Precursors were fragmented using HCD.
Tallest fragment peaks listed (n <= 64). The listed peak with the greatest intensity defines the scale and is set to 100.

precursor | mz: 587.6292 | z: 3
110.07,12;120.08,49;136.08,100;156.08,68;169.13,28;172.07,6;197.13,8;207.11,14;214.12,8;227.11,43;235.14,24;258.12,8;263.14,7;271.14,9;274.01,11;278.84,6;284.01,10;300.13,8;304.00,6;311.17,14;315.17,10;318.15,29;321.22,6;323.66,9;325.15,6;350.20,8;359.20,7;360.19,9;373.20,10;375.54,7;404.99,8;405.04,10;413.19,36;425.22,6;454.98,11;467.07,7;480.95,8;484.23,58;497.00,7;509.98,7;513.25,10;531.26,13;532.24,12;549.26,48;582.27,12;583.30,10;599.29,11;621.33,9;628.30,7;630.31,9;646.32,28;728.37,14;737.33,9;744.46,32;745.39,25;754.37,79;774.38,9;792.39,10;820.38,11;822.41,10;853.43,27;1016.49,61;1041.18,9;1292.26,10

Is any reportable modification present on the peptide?
No.

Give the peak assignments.
ion	m/z
y1 +H	156.08
y2 +A	227.11
y3 +W	413.19
y4 +A	484.23
y5 +V	583.30
y7 +GN	754.37
y8 +V	853.43
y9 +Y	1016.49
b5	549.26
b6 +P	646.32
b7 +V	745.39
y7-NH3	737.33
b3-H2O	318.15
b5-H2O	531.26
b5-NH3	532.24
b6-H2O	628.30
b7-NH3	728.37
a2	207.11
PV-CO internal	169.13
GN internal	172.07
PV internal	197.13
VN internal	214.12
VY-CO internal	235.14
AW internal	258.12
VY internal	263.14
VGN internal	271.14
VNP internal	311.17
TVN internal	315.17
PVY internal	360.19
immonium H	110.07
immonium F	120.08
immonium Y	136.08

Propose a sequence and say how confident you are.
FSTVNPVYVGNVAWAH - 99%